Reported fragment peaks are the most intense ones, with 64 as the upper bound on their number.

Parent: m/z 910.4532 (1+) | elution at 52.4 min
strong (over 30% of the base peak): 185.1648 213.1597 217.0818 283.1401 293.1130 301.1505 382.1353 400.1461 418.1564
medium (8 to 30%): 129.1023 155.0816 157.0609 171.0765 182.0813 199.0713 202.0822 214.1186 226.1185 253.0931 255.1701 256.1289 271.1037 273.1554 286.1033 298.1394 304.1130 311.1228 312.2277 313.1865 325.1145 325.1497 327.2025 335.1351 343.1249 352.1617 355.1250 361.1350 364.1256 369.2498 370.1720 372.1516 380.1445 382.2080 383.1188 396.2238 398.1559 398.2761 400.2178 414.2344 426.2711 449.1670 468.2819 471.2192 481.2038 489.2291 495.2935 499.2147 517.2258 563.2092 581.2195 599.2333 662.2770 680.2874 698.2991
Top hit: VIVGGSSEY 0.99
Calculated mass: 909.4444 Da
Intensity explained: 45%
Backbone bonds with an ion: 7 of 8
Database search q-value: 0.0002
From protein: Structural maintenance of chromosomes protein 1A (SMC1A, Q14683)
Position in protein: 97-105
Fragment annotation:
213.1597,b2
185.1648,a2
293.1130,y2-18
301.1505,int(VGGS)
698.2991,y7
286.1033,int(SSE-18)
214.1186,int(VGG)
327.2025,int(IVGG)
599.2333,y6
312.2277,b3
380.1445,y3-18
426.2711,b5
398.1559,y3
581.2195,y6-18
369.2498,b4
311.1228,y2
182.0813,y1
202.0822,int(GGS)
680.2874,y7-18
495.2935,b6-18
304.1130,int(SSE)
361.1350,int(GSSE)
398.2761,a5

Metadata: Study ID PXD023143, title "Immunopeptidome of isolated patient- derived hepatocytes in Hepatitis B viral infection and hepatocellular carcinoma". Species of origin: Homo sapiens. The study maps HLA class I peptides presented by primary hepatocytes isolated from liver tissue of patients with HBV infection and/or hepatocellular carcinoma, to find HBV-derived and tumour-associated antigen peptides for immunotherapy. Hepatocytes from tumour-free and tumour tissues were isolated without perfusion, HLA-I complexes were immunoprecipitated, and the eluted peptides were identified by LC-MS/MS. The sample: extract: HLA-I bound peptides (immunoprecipitation). Note that the peptides were measured with no protease digestion. The instrument was Orbitrap Fusion Lumos, and the fragmentation method was HCD.